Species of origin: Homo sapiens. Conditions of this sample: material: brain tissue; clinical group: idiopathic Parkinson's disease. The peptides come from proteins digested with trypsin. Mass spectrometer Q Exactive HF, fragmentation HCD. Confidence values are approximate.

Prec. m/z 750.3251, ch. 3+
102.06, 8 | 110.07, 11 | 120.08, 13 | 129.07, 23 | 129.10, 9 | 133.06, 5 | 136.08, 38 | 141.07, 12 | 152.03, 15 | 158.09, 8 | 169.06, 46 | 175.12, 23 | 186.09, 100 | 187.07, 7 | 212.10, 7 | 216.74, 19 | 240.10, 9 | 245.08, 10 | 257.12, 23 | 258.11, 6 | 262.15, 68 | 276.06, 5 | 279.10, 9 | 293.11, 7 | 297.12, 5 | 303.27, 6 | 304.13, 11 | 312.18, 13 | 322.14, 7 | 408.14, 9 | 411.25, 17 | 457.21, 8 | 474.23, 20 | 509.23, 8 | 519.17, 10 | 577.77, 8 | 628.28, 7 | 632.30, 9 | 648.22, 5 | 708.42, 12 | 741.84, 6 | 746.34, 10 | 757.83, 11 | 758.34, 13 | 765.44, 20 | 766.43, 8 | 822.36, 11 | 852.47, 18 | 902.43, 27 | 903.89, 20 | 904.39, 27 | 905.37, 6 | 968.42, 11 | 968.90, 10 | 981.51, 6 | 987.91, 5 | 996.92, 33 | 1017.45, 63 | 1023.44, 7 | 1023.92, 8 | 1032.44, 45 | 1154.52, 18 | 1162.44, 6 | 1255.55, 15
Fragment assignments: 102.06: E immonium, 110.07: H immonium, 129.07: int(AG), 136.08: Y immonium, 158.09: a2, 169.06: b2-NH3, 175.12: y1, 186.09: b2, 187.07: int(GE), 240.10: b3-NH3, 257.12: b3, 258.11: int(AGE), 262.15: y2, 293.11: int(EY), 297.12: b4-NH3, 457.21: y4-NH3, 474.23: y4, 577.77: y11(2+), 628.28: y12(2+), 632.30: y6, 746.34: y7, 757.83: y14(2+), 822.36: y15(2+), 902.43: y9, 903.89: y16(2+), 904.39: y16(2+) isotope, 987.91: y18-H2O(2+), 996.92: y18(2+), 1017.45: y10, 1023.44: y19-H2O(2+), 1023.92: y19-NH3(2+), 1032.44: y19(2+), 1154.52: y11
Match: GQAGEYEC[+57.0215]VTHN[+0.9840]GVNSAPDSR
How sure: 0.99
Runners-up: none close
Mods: carbamidomethylation on C8 and deamidation on N12; Theoretical neutral mass: 2247.9451 Da; Error: +3.7 ppm; Bonds covered: 14 of 20; Protein: IgLON family member 5 (IGLON5, A6NGN9); Residues: 188-208; Measured neutral mass: 2247.953 Da